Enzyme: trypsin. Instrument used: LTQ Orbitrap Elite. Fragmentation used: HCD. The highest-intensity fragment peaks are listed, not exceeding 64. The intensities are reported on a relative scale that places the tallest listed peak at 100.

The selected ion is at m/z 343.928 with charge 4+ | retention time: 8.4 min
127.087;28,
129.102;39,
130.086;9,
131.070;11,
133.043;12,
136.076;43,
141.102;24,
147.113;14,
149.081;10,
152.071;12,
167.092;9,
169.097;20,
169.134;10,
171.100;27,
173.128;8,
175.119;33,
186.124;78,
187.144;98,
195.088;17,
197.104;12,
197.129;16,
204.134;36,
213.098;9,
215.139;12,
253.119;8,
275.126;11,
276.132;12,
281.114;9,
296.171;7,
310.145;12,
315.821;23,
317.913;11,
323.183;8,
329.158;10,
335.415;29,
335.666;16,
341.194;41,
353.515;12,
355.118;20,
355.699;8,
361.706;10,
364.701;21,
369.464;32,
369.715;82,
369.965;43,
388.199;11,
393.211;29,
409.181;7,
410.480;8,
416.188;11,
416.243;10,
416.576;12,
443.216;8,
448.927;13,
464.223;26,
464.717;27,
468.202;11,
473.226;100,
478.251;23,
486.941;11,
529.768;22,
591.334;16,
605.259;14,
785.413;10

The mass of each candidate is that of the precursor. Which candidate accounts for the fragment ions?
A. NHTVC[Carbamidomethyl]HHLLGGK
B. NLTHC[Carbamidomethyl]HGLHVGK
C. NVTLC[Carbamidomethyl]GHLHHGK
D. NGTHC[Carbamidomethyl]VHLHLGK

C
Matched b and y ions stand at 2 for A, 2 for B, 14 for C and 2 for D.

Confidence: 99%
Fragment ions:
| m/z | ion |
|---|---|
| 147.11 | y1 |
| 204.13 | y2 |
| 341.19 | y3 |
| 171.10 | y3(2+) |
| 478.25 | y4 |
| 591.33 | y5 |
| 296.17 | y5(2+) |
| 364.70 | y6(2+) |
| 785.41 | y7 |
| 393.21 | y7(2+) |
| 473.23 | y8(2+) |
| 315.82 | y8(3+) |
| 529.77 | y9(2+) |
| 353.52 | y9(3+) |
| 129.10 | y1-H2O |
| 130.09 | y1-NH3 |
| 323.18 | y3-H2O |
| 464.72 | y8-NH3(2+) |
| 186.12 | a2 |
| 355.12 | C[Carbamidomethyl]GH internal |
| 468.20 | LC[Carbamidomethyl]GH internal |
| 133.04 | imm. C(cam) |